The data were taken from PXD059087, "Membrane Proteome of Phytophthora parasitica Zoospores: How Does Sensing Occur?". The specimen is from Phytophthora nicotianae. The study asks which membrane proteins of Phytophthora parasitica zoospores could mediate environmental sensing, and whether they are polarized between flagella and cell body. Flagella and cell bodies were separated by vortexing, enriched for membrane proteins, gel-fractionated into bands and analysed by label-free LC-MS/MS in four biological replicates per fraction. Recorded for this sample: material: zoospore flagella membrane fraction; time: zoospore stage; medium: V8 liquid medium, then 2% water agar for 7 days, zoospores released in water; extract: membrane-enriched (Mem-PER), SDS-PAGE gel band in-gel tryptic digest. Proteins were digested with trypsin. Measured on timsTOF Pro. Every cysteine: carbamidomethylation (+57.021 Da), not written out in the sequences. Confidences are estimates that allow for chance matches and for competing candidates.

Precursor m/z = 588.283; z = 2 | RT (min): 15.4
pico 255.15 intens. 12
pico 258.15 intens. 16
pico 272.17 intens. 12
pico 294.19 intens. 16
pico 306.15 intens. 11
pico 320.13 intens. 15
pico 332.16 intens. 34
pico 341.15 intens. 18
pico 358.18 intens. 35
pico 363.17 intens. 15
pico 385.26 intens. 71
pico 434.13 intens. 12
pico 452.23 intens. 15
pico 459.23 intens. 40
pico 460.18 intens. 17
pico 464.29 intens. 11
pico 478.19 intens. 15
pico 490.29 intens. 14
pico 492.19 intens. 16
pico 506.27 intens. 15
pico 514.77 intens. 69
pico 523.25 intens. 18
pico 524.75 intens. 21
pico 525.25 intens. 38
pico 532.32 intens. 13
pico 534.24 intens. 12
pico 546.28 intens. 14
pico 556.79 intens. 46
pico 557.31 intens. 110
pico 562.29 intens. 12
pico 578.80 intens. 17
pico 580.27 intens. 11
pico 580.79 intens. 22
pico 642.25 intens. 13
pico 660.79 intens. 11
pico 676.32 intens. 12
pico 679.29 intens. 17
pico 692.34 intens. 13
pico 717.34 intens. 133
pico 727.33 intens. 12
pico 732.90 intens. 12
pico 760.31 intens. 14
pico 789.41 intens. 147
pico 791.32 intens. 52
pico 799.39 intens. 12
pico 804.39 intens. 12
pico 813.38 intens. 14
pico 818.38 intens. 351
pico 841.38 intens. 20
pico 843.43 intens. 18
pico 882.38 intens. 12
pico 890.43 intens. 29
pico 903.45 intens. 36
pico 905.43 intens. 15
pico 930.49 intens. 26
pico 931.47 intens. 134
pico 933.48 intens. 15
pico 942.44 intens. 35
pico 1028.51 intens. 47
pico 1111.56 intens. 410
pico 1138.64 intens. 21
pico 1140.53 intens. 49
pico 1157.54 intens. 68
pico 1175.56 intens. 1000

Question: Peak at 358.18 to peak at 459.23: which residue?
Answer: Gap 101.05: threonine (T), residue mass 101.05.

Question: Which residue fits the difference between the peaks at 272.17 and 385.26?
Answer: Here the gap is 113.09, a match for leucine or isoleucine (L/I) with its residue mass of 113.08.

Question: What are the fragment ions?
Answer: y2-17 (255.15), y2 (272.17), b3-64 (294.19), b3 (358.18), y3 (385.26), b4 (459.23), y9^2 (514.77), y5 (557.31), y6 (717.34), b7 (791.32), y7 (818.38), y8 (931.47), y9 (1028.51), precursor (1175.56)

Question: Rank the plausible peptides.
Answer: M[Oxidation]PITCGDIPR
Probability correct: 0.99
Alternative assignments: -

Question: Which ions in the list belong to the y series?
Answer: y2, y3, y5, y6, y7, y8 and y9.

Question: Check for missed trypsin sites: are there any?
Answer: Zero.

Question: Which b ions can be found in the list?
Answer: b3, b4 and b7.